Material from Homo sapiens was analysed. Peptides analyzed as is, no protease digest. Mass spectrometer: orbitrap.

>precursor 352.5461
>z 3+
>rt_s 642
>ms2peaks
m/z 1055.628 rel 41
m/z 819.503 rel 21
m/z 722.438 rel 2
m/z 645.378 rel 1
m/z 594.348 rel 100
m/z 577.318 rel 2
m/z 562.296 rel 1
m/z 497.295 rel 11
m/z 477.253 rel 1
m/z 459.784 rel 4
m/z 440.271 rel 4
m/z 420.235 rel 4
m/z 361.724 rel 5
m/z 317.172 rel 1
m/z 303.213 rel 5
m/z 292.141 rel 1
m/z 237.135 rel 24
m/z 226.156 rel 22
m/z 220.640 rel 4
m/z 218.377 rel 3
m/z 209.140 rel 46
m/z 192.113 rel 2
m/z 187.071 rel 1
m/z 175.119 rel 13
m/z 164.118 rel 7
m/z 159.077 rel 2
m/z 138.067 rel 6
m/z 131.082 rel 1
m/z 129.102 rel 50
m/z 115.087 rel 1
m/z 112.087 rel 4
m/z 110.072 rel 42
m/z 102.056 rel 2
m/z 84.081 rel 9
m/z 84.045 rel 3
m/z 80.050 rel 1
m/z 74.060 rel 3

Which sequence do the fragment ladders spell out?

Taking the precursor at m/z 352.5461 with its charge of 3+, we get a neutral mass of 1054.616 Da.

From a start of water plus a proton (19.018), the y ions read from the C-terminal end:
y1 175.119: +156.101 = R
y2 303.213: +128.094 = K
y3 440.271: +137.058 = H
y4 497.295: +57.024 = G
y5 594.348: +97.053 = P
y6 722.438: +128.090 = K
y7 819.503: +97.065 = P
From: last y ion; to: whole peptide (MH+); difference: 236.12 = maybe H + V; order not shown

Putting the steps together: [236.12 Da]PKPGHKR. This is not a full sequence.

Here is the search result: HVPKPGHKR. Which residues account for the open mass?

HV weighs 236.127, for the gap of 236.12.
Total: 1054.615 Da calculated, 1054.616 Da from the precursor.

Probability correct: 0.99
What each peak is: [(594.35, "y5"), (209.14, "a2"), (110.07, "imm H"), (1055.63, "precursor"), (237.14, "b2"), (226.16, "internal PK"), (819.50, "y7"), (175.12, "y1"), (497.30, "y4"), (84.08, "imm K-NH3"), (303.21, "y2"), (361.72, "y6(2+)"), (220.64, "y3(2+)"), (420.24, "internal KPGH"), (440.27, "y3"), (459.78, "y8(2+)"), (112.09, "imm R-NH3"), (577.32, "y5-NH3"), (722.44, "y6"), (292.14, "internal PGH"), (645.38, "internal PKPGHK")]